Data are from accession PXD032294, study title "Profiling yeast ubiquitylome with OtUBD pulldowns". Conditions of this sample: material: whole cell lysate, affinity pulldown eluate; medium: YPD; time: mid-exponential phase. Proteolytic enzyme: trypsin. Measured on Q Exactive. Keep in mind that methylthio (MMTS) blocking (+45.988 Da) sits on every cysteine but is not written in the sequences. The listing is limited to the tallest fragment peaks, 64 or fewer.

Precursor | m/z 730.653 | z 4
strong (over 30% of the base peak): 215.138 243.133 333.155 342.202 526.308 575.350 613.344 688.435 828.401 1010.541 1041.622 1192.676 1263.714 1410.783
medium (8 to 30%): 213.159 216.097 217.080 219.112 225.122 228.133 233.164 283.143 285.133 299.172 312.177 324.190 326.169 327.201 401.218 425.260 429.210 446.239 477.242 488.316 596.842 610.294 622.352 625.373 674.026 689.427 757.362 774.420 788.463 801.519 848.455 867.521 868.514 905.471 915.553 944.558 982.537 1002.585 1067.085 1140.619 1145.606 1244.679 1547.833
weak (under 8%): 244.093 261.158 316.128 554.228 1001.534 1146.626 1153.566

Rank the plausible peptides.
EIVLNAFLPIDFHFAPLDK(gg)VTLHR, probability 90%

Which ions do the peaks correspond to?
a2 at 215.138; b2 at 243.133; y16²⁺ at 1010.541; y9 at 1192.676; int(NAF) at 333.155; y10 at 1263.714; y4 at 526.308; y11 at 1410.783; b3 at 342.202; b3-H2O at 324.190; int(LN) at 228.133; y16³⁺ at 674.026; int(AF) at 219.112; int(PIDFHF) at 757.362; y6 at 867.521; int(LNA) at 299.172; int(PID) at 326.169; int(PIDFH) at 610.294; int(FL-CO) at 233.164; int(IV) at 213.159; y5 at 625.373; y17²⁺ at 1067.085; y18²⁺ at 1140.619; y7 at 982.537; y9²⁺ at 596.842; y3 at 425.260; b2-H2O at 225.122; y2 at 312.177; y12²⁺ at 774.420; b6-H2O at 622.352; int(VLN) at 327.201; y14²⁺ at 905.471; y12 at 1547.833; int(FH) at 285.133; int(LNAF) at 446.239; int(FL) at 261.158; y16-H2O²⁺ at 1001.534

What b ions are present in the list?
b2 and b3.

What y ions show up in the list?
y2, y3, y4, y5, y6, y7, y9, y10, y11, y12, y14, y16, y17 and y18.

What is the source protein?
Arrestin-related trafficking adapter 6 (ALY1, P36117), residues 361 to 384.

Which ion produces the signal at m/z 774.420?
m/z 774.420 is due to y12²⁺, that is, the last 12 residues (HFAPLDKVTLHR), charge 2+.